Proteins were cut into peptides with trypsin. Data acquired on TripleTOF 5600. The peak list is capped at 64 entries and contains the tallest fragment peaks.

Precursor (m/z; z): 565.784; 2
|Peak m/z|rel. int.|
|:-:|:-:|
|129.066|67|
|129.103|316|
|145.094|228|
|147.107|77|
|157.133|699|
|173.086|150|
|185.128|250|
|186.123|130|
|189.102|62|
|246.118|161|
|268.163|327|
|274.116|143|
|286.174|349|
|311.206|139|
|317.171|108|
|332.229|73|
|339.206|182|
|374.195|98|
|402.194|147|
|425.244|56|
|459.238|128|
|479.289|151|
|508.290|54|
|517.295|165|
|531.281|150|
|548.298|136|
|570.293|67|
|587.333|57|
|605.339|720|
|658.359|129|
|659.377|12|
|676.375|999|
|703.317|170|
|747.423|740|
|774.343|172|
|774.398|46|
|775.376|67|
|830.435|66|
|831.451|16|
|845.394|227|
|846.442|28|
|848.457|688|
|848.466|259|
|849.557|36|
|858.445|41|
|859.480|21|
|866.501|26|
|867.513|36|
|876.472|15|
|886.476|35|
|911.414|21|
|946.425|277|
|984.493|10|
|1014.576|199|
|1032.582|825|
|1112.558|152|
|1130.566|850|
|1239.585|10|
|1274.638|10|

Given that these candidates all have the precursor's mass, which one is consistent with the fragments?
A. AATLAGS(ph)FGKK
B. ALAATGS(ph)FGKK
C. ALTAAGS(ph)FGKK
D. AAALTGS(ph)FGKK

C, namely ALTAAGS(ph)FGKK. Ion matches (b and y): 4 for A, 5 for B, 8 for C and 3 for D.

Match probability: 99%
Labelled peaks: 129.066 = internal AG, 129.103 = y1-H2O, 157.133 = a2, 185.128 = b2, 186.123 = internal GK, 268.163 = b3-H2O, 286.174 = b3, 332.229 = y3, 339.206 = b4-H2O, 479.289 = y4, 605.339 = y6-H3PO4, 676.375 = y7-H3PO4, 703.317 = y6, 747.423 = y8-H3PO4, 774.343 = y7, 845.394 = y8, 848.466 = y9-H3PO4, 886.476 = b10-H3PO4, 946.425 = y9